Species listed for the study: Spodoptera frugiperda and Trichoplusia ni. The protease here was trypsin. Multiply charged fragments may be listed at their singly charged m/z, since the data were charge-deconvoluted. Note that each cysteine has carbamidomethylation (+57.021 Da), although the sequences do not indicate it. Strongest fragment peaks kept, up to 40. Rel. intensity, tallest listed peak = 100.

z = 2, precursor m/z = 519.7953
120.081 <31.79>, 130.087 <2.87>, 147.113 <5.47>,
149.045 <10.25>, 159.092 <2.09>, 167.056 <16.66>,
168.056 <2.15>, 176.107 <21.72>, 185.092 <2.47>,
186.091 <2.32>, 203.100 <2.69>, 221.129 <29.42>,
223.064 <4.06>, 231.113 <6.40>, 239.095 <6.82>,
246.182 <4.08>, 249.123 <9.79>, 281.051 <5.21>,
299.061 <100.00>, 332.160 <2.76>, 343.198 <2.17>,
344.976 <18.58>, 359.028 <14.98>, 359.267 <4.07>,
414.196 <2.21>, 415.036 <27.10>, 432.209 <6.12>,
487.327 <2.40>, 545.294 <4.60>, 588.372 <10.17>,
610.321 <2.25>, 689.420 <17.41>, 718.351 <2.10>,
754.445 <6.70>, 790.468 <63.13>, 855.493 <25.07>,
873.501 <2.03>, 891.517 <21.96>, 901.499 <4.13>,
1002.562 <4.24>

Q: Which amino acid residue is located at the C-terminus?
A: K, that is, lysine.

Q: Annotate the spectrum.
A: {"120.08": "imm. F", "130.09": "y1-NH3", "147.11": "y1", "221.13": "a2", "231.11": "b2-H2O", "246.18": "y2", "249.12": "b2", "332.16": "b3-H2O", "343.20": "TQI internal", "359.27": "y3", "432.21": "TTTQ internal", "487.33": "y4", "588.37": "y5", "689.42": "y6", "790.47": "y7", "873.50": "y8-H2O", "891.52": "y8"}

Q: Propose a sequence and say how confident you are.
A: FTTTTQIVK
Confidence in the match: 0.99